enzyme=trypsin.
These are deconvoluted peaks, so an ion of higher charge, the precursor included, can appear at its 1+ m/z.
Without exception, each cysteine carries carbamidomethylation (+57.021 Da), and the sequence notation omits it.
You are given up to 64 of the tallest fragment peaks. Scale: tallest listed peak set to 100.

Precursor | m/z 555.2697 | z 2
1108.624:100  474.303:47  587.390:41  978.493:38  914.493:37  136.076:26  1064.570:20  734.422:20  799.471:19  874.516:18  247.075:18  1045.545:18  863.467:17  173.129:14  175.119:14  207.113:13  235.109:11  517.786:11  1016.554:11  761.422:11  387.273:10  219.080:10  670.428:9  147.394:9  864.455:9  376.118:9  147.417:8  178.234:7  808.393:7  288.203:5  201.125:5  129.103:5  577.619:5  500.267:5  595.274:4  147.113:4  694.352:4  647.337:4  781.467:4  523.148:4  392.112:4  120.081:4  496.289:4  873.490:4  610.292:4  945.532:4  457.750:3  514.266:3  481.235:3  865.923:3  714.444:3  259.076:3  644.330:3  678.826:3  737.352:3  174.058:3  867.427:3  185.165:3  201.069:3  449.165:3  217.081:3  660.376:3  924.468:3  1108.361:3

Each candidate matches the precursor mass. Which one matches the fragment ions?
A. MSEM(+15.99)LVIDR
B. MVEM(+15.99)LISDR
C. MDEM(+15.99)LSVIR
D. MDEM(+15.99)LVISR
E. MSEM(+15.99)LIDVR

Candidate C. Matched b and y ions stand at 3 for A, 2 for B, 11 for C, 9 for D and 3 for E.

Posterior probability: 0.99
Fragment annotation: 175.119 [y1], 219.080 [a2], 247.075 [b2], 288.203 [y2], 376.118 [b3], 387.273 [y3], 392.112 [internal DEM(+15.99)], 474.303 [y4], 481.235 [y8-NH3++], 523.148 [b4], 587.390 [y5], 670.428 [y6-CH4SO], 734.422 [y6], 799.471 [y7-CH4SO], 863.467 [y7], 914.493 [y8-CH4SO], 978.493 [y8]